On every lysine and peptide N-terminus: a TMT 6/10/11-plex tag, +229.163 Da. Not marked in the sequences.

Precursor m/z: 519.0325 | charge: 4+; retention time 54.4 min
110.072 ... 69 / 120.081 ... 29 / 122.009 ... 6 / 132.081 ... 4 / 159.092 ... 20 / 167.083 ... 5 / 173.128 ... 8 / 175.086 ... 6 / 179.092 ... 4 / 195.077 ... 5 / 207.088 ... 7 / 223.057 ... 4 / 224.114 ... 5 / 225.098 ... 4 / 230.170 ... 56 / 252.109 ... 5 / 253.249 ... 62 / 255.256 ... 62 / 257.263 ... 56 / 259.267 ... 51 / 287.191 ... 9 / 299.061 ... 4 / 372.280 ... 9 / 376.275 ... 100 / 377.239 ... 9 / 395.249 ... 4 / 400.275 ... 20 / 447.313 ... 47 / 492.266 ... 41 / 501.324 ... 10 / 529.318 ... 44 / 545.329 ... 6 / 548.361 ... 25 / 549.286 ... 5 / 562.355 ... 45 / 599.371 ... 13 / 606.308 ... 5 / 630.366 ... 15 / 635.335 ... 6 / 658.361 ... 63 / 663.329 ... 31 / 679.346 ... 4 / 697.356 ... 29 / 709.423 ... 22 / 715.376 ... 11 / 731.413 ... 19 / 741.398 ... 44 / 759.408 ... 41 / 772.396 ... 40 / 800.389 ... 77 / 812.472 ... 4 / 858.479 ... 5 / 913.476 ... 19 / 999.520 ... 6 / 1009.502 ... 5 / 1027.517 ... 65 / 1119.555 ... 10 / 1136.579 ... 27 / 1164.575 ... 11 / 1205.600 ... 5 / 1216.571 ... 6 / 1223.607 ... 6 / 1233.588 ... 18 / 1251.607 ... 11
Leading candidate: FN[Deamidated]GGGHINHSIFWK
P(correct): 99%
Mods: deamidation on N2; Elemental formula: C92[13C]8H143N23[15N]2O23; Theoretical neutral mass: 2072.0998 Da; Bond coverage: 13 of 13; Measured neutral mass: 2072.101 Da; Residues the ladder does not order: none
Explained peaks:
110.072 ... 69 [immonium H] / 120.081 ... 29 [immonium F] / 122.009 ... 6 [unassigned] / 132.081 ... 4 [unassigned] / 159.092 ... 20 [immonium W] / 167.083 ... 5 [unassigned] / 173.128 ... 8 [unassigned] / 175.086 ... 6 [unassigned] / 179.092 ... 4 [unassigned] / 195.077 ... 5 [unassigned] / 207.088 ... 7 [internal HS-18] / 223.057 ... 4 [unassigned] / 224.114 ... 5 [internal NH-28] / 225.098 ... 4 [internal HS] / 230.170 ... 56 [whole tag] / 252.109 ... 5 [internal NH] / 253.249 ... 62 [unassigned] / 255.256 ... 62 [unassigned] / 257.263 ... 56 [unassigned] / 259.267 ... 51 [unassigned] / 287.191 ... 9 [unassigned] / 299.061 ... 4 [unassigned] / 372.280 ... 9 [unassigned] / 376.275 ... 100 [y1] / 377.239 ... 9 [b1] / 395.249 ... 4 [unassigned] / 400.275 ... 20 [unassigned] / 447.313 ... 47 [unassigned] / 492.266 ... 41 [b2] / 501.324 ... 10 [unassigned] / 529.318 ... 44 [unassigned] / 545.329 ... 6 [y2-17] / 548.361 ... 25 [unassigned] / 549.286 ... 5 [b3] / 562.355 ... 45 [y2] / 599.371 ... 13 [unassigned] / 606.308 ... 5 [b4] / 630.366 ... 15 [unassigned] / 635.335 ... 6 [a5] / 658.361 ... 63 [unassigned] / 663.329 ... 31 [b5] / 679.346 ... 4 [unassigned] / 697.356 ... 29 [unassigned] / 709.423 ... 22 [y3] / 715.376 ... 11 [unassigned] / 731.413 ... 19 [unassigned] / 741.398 ... 44 [unassigned] / 759.408 ... 41 [unassigned] / 772.396 ... 40 [a6] / 800.389 ... 77 [b6] / 812.472 ... 4 [unassigned] / 858.479 ... 5 [unassigned] / 913.476 ... 19 [b7] / 999.520 ... 6 [a8] / 1009.502 ... 5 [b8-18] / 1027.517 ... 65 [b8] / 1119.555 ... 10 [unassigned] / 1136.579 ... 27 [a9] / 1164.575 ... 11 [b9] / 1205.600 ... 5 [unassigned] / 1216.571 ... 6 [unassigned] / 1223.607 ... 6 [a10] / 1233.588 ... 18 [b10-18] / 1251.607 ... 11 [b10]

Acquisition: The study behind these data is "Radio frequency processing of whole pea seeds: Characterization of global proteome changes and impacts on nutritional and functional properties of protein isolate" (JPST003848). The sample analysed here came from Lathyrus oleraceus subsp. oleraceus. The sample: material: seed protein isolate. Proteolysis: trypsin. The mass spectrometer was Q Exactive.